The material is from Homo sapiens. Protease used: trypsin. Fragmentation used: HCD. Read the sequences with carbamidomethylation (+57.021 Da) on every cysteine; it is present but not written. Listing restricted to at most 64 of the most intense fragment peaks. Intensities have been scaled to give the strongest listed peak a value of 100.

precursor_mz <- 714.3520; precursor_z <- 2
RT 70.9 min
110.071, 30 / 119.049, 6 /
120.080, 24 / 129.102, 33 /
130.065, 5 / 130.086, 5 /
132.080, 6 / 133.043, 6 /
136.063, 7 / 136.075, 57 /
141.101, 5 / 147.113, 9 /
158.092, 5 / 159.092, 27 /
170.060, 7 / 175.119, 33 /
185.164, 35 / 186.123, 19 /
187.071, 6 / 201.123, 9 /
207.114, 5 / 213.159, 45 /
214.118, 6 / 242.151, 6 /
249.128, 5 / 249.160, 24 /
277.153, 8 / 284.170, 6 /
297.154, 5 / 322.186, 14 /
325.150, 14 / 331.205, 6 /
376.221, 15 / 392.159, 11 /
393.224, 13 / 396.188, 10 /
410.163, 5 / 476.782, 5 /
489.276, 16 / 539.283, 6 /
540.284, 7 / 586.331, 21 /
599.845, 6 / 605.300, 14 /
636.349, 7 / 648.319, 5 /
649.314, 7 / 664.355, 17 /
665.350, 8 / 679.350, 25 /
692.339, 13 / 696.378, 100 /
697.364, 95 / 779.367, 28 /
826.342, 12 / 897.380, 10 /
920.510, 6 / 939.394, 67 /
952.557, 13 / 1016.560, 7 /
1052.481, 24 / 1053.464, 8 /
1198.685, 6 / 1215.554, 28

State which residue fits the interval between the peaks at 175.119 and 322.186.
Here the gap is 147.067, a match for phenylalanine (F) with its residue mass of 147.068.

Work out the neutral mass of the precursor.
(m/z − 1.00728) × 2 = 1426.689 Da.

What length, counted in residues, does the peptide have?
12 amino acid residues.

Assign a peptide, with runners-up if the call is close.
VIYICSSPDAFR
Assignment confidence: 99%

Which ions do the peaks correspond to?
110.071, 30 ? / 119.049, 6 ? /
120.080, 24 Imm-F / 129.102, 33 ? /
130.065, 5 ? / 130.086, 5 ? /
132.080, 6 ? / 133.043, 6 Imm-C(cam) /
136.063, 7 ? / 136.075, 57 Imm-Y /
141.101, 5 ? / 147.113, 9 ? /
158.092, 5 y1-NH3 / 159.092, 27 ? /
170.060, 7 ? / 175.119, 33 y1 /
185.164, 35 a2 / 186.123, 19 ? /
187.071, 6 ? / 201.123, 9 ? /
207.114, 5 ? / 213.159, 45 b2 /
214.118, 6 ? / 242.151, 6 ? /
249.128, 5 ? / 249.160, 24 ? /
277.153, 8 ? / 284.170, 6 ? /
297.154, 5 ? / 322.186, 14 y2 /
325.150, 14 ? / 331.205, 6 ? /
376.221, 15 b3 / 392.159, 11 ? /
393.224, 13 y3 / 396.188, 10 ? /
410.163, 5 ? / 476.782, 5 ? /
489.276, 16 ? / 539.283, 6 ? /
540.284, 7 ? / 586.331, 21 ? /
599.845, 6 ? / 605.300, 14 y5 /
636.349, 7 ? / 648.319, 5 ? /
649.314, 7 ? / 664.355, 17 ? /
665.350, 8 ? / 679.350, 25 ? /
692.339, 13 y6 / 696.378, 100 ? /
697.364, 95 ? / 779.367, 28 y7 /
826.342, 12 ? / 897.380, 10 ? /
920.510, 6 ? / 939.394, 67 y8 /
952.557, 13 ? / 1016.560, 7 ? /
1052.481, 24 y9 / 1053.464, 8 ? /
1198.685, 6 ? / 1215.554, 28 y10

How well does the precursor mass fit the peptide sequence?
Referenced to the computed m/z of 714.3530, the error is -1.4 ppm.